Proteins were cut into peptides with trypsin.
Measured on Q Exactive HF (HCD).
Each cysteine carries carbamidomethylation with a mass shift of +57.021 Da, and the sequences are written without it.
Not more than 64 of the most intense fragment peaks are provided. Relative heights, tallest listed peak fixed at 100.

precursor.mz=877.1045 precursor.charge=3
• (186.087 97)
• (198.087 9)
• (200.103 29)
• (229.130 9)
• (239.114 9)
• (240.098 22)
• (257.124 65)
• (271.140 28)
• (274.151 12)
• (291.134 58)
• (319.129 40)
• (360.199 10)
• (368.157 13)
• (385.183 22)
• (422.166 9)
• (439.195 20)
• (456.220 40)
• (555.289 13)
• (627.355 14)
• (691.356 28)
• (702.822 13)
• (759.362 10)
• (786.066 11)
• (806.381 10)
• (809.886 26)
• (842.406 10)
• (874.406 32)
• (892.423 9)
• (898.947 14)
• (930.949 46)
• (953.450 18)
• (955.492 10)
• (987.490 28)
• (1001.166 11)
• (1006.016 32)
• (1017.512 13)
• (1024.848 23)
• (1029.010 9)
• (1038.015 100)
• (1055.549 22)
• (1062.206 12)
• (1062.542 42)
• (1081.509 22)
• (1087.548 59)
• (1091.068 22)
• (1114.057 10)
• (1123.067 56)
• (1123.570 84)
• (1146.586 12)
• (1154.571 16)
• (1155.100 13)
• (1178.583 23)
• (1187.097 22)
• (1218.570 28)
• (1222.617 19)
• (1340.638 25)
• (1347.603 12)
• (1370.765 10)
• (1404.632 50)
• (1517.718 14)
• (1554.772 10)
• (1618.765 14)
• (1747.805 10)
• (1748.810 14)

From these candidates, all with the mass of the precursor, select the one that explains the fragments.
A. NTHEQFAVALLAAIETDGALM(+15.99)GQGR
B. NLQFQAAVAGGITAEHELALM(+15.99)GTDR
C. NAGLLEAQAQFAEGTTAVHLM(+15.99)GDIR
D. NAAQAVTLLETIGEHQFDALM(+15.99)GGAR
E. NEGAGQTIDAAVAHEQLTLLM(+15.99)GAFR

D fits best. Matching b and y ions: 1 for A, 0 for B, 4 for C, 27 for D and 1 for E.

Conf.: 99%
Peak annotations: 186.087 [b2]; 200.103 [internal-AQ]; 229.130 [a3]; 239.114 [b3-H2O]; 240.098 [b3-NH3]; 257.124 [b3]; 271.140 [internal-AAQ]; 360.199 [y4]; 368.157 [b4-NH3]; 385.183 [b4]; 439.195 [b5-NH3]; 456.220 [b5]; 555.289 [b6]; 627.355 [y7-CH4SO]; 691.356 [y7]; 702.822 [y13^2]; 759.362 [y14^2]; 806.381 [y8]; 809.886 [y15^2]; 842.406 [y16-CH4SO^2]; 874.406 [y16^2]; 898.947 [y17-CH4SO^2]; 930.949 [y17^2]; 953.450 [y9]; 955.492 [y18-CH4SO^2]; 987.490 [y18^2]; 1006.016 [y19-CH4SO^2]; 1017.512 [y10-CH4SO]; 1029.010 [y19-H2O^2]; 1038.015 [y19^2]; 1055.549 [y20-CH4SO^2]; 1081.509 [y10]; 1087.548 [y20^2]; 1091.068 [y21-CH4SO^2]; 1114.057 [y21-H2O^2]; 1123.067 [y21^2]; 1123.570 [y21^2+i]; 1154.571 [y11-CH4SO]; 1155.100 [y22-CH4SO^2]; 1178.583 [y22-NH3^2]; 1187.097 [y22^2]; 1218.570 [y11]; 1222.617 [y23^2]; 1340.638 [y13-CH4SO]; 1347.603 [y12]; 1404.632 [y13]; 1517.718 [y14]; 1554.772 [y15-CH4SO]; 1618.765 [y15]; 1747.805 [y16]; 1748.810 [y16+i]